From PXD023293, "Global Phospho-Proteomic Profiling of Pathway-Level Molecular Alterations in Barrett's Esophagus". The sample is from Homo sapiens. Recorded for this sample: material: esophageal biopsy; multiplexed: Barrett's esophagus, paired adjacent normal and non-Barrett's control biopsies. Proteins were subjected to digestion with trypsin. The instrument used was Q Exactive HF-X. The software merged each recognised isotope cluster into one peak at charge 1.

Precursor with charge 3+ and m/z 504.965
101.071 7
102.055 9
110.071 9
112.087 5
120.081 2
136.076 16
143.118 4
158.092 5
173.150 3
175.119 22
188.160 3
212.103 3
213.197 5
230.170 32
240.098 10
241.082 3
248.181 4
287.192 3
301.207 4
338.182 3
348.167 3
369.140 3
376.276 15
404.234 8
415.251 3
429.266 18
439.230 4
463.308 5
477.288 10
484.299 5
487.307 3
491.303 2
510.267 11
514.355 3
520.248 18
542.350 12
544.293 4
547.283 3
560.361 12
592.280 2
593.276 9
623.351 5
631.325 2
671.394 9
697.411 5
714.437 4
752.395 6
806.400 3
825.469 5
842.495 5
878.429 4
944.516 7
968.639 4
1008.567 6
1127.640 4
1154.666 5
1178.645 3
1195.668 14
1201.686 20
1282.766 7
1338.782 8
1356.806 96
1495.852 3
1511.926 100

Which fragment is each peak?
| m/z | ion |
|---|---|
| 175.119 | y1+ +R |
| 714.437 | y7+ |
| 842.495 | y8+ +Q |
| 301.207 | b1+ +[TMT6plex]-A |
| 429.266 | b2+ +Q |
| 542.350 | b3+ +L |
| 671.394 | b4+ +E |
| 158.092 | y1-NH3+ |
| 484.299 | y4-NH3+ |
| 697.411 | y7-NH3+ |
| 825.469 | y8-NH3+ |
| 514.355 | a3+ |
| 101.071 | Q immonium |
| 102.055 | E immonium |
| 112.087 | R-NH3 immonium |
| 230.170 | intact tag |

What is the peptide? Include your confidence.
[TMT6plex]-AQLEQGGVGIRR [high, 99%]

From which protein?
Coiled-coil and C2 domain-containing protein 1A (CC2D1A, Q6P1N0), residues 892 to 903.

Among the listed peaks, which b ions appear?
b1, b2, b3 and b4.